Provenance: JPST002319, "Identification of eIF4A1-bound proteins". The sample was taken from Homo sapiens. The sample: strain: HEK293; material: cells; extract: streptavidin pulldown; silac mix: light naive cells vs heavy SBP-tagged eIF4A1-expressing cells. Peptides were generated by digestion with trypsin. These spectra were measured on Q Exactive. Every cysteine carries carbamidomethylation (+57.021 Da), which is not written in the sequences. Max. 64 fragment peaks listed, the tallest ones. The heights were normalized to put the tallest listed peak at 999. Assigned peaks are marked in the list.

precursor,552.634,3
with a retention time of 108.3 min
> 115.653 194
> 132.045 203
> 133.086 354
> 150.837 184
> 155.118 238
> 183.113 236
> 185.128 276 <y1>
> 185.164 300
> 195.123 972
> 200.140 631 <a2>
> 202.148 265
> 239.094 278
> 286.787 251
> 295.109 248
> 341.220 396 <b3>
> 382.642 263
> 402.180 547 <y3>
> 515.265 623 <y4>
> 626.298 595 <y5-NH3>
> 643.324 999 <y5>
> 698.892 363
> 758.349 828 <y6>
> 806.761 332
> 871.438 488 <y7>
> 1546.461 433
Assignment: NLLVTMLIDQLCGR(+10.01) 0.99
Chemical formula: C64[13C]6H124N16[15N]4O21S2
Monoisotopic mass: 1654.8774 Da
Bonds covered: 7 of 13
From protein: Acetyl-CoA carboxylase 1 (ACACA, Q13085)
Protein positions: 1038-1051
Precursor neutral mass: 1654.880 Da
Order taken from the database: N1-L3, V4-L7, C12-G13